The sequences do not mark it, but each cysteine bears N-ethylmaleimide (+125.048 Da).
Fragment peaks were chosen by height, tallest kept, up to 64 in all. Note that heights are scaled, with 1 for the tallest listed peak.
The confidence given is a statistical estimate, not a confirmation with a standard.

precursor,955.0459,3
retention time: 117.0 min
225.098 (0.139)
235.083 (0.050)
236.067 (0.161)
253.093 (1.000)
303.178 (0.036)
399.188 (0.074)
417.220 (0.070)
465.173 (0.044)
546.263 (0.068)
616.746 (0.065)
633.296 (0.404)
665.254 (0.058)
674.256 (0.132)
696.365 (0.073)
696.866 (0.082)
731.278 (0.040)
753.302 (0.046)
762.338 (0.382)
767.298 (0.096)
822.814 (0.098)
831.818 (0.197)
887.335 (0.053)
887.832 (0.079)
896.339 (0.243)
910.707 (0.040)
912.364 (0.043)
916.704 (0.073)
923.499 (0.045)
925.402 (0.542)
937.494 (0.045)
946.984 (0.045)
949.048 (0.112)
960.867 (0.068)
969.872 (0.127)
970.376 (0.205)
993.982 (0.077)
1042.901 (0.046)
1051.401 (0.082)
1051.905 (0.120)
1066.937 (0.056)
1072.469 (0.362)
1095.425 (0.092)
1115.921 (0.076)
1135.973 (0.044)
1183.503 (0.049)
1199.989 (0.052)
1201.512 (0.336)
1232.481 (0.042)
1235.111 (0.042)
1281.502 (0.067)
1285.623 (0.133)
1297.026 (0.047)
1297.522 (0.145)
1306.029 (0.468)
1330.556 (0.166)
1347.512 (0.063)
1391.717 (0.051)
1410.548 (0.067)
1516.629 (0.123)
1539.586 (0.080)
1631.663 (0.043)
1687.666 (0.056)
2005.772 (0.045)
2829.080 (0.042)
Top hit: DHPDEHKDEEDWEEFYESENQR - 99%
Mods: none; Formula: C121H163N33O49; Calculated monoisotopic mass: 2862.1277 Da; Precursor error: -4.1 ppm; Cleavages seen: 15 of 21; Protein: Ergic53, isoform A (ergic53, Q9V3A8); Species: Drosophila melanogaster
Fragment annotation:
225.098 (0.139) a2
235.083 (0.050) b2-H2O
236.067 (0.161) ?
253.093 (1.000) b2
303.178 (0.036) y2
399.188 (0.074) ?
417.220 (0.070) y3
465.173 (0.044) b4
546.263 (0.068) y4
616.746 (0.065) b10²⁺
633.296 (0.404) y5
665.254 (0.058) b11-H2O²⁺
674.256 (0.132) b11²⁺
696.365 (0.073) ?
696.866 (0.082) ?
731.278 (0.040) b6
753.302 (0.046) ?
762.338 (0.382) y6
767.298 (0.096) b12²⁺
822.814 (0.098) b13-H2O²⁺
831.818 (0.197) b13²⁺
887.335 (0.053) b14-H2O²⁺
887.832 (0.079) b14-NH3²⁺
896.339 (0.243) b14²⁺
910.707 (0.040) ?
912.364 (0.043) ?
916.704 (0.073) y21³⁺
923.499 (0.045) ?
925.402 (0.542) y7
937.494 (0.045) ?
946.984 (0.045) ?
949.048 (0.112) precursor-H2O³⁺
960.867 (0.068) b15-H2O²⁺
969.872 (0.127) b15²⁺
970.376 (0.205) b15²⁺ M+1
993.982 (0.077) ?
1042.901 (0.046) b16-NH3²⁺
1051.401 (0.082) b16²⁺
1051.905 (0.120) b16²⁺ M+1
1066.937 (0.056) y16²⁺
1072.469 (0.362) y8
1095.425 (0.092) ?
1115.921 (0.076) b17²⁺
1135.973 (0.044) ?
1183.503 (0.049) y9-H2O
1199.989 (0.052) y18²⁺
1201.512 (0.336) y9
1232.481 (0.042) b10
1235.111 (0.042) ?
1281.502 (0.067) ?
1285.623 (0.133) ?
1297.026 (0.047) y20-H2O²⁺
1297.522 (0.145) y20-NH3²⁺
1306.029 (0.468) y20²⁺
1330.556 (0.166) y10
1347.512 (0.063) b11
1391.717 (0.051) ?
1410.548 (0.067) ?
1516.629 (0.123) y11
1539.586 (0.080) ?
1631.663 (0.043) y12
1687.666 (0.056) ?
2005.772 (0.045) ?
2829.080 (0.042) ?

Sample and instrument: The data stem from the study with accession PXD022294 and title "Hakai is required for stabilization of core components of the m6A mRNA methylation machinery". Species of origin: Drosophila melanogaster. Sample details: strain: S2R+; material: cells; genotype: control knockdown (lacZ dsRNA). Cleaved with trypsin. MS2 spectra: HCD, acquired on Q Exactive Plus.